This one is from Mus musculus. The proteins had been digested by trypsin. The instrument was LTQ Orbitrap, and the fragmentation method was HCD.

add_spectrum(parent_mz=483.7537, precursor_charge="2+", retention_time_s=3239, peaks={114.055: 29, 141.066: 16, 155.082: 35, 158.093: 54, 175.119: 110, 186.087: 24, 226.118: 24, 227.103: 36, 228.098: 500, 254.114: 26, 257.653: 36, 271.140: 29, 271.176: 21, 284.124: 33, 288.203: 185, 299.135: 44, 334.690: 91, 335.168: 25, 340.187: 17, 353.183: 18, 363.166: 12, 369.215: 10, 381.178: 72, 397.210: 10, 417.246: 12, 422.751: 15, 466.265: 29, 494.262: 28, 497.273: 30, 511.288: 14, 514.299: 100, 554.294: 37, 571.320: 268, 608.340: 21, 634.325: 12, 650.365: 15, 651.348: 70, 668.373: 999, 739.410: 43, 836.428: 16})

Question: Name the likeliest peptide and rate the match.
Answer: [+42.0106]-ANAPGPEIR
How sure: 0.99

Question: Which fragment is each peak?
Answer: 668.373 -> y(6), 228.098 -> b(2), 571.320 -> y(5), 288.203 -> y(2), 175.119 -> y(1), 514.299 -> y(4), 334.690 -> y(6)++, 381.178 -> internal-PGPE, 651.348 -> y(6)-NH3, 158.093 -> y(1)-NH3, 299.135 -> b(3), 739.410 -> y(7), 554.294 -> y(5)-NH3, 257.653 -> y(4)++, 227.103 -> internal-PE, 155.082 -> internal-PG, 284.124 -> internal-GPE, 497.273 -> y(4)-NH3, 114.055 -> b(1), 271.140 -> a(3), 494.262 -> internal-PGPEI, 226.118 -> internal-APG, 186.087 -> internal-NA, 271.176 -> y(2)-NH3, 340.187 -> internal-PEI, 836.428 -> y(8)-NH3, 650.365 -> y(6)-H2O, 417.246 -> y(3), 397.210 -> internal-GPEI

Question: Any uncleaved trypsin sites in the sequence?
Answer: No.